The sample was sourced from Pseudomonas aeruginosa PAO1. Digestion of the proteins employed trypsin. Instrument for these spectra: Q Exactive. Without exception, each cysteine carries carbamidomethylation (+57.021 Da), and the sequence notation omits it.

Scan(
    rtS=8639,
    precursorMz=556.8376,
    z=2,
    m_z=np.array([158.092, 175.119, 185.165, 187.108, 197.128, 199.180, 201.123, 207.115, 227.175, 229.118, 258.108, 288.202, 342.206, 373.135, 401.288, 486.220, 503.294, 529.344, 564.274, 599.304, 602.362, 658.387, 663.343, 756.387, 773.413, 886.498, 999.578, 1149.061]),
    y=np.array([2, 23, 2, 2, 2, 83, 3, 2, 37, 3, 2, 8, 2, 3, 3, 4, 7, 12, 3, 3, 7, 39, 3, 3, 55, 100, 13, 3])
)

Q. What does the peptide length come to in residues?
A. It contains 9 residues.

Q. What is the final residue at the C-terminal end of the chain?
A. Arginine, written R.

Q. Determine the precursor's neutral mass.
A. Mass (neutral) 1111.661 Da, computed as (m/z − 1.00728) × 2.

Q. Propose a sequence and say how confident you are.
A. LLLDEQLLR
Certainty: 99%

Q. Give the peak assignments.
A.
158.092,y_1-NH3
175.119,y_1
199.180,a_2
201.123,int(LD-CO)
227.175,b_2
229.118,int(LD)
258.108,int(EQ)
288.202,y_2
373.135,int(DEQ)
401.288,y_3
486.220,int(LDEQ)
529.344,y_4
658.387,y_5
756.387,y_6-NH3
773.413,y_6
886.498,y_7
999.578,y_8

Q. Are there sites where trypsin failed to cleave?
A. No.

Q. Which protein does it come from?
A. Probable M18 family aminopeptidase 2 (apeB, Q9HYZ3), residues 190 to 198.